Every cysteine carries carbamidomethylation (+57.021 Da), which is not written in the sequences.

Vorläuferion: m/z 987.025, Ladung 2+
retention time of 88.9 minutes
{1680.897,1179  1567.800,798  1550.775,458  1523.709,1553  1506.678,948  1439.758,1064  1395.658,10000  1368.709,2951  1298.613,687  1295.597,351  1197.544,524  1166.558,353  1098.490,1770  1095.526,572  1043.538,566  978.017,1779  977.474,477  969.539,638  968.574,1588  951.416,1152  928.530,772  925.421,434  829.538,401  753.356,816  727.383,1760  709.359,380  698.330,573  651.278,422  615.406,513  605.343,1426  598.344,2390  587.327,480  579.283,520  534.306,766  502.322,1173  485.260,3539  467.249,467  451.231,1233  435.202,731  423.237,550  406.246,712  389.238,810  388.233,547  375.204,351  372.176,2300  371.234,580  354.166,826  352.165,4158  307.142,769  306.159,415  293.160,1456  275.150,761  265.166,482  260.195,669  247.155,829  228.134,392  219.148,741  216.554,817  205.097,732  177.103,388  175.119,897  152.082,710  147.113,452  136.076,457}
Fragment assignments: 152.08: a1 | 175.12: y1 | 265.17: a2 | 275.15: b2-H2O | 293.16: b2 | 388.23: b3-H2O | 406.25: b3 | 534.31: b4 | 587.33: b5-H2O | 605.34: b5 | 928.53: y8 | 978.02: precursor-H2O++ | 1043.54: y9 | 1368.71: y12 | 1439.76: y13 | 1550.78: y14-NH3 | 1567.80: y14 | 1680.90: y15
Peptide matches: {"(+42.01)-HLLQAPLDDAQEILQAR": 0.30}
Precursor neutral mass: 1972.035 Da

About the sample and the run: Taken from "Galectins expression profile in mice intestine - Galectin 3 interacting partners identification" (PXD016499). Species sampled: Mus musculus. Recorded for this sample: strain: C57BL/6; material: jejunum enterocytes. Digested with trypsin. Fragmentation method: HCD.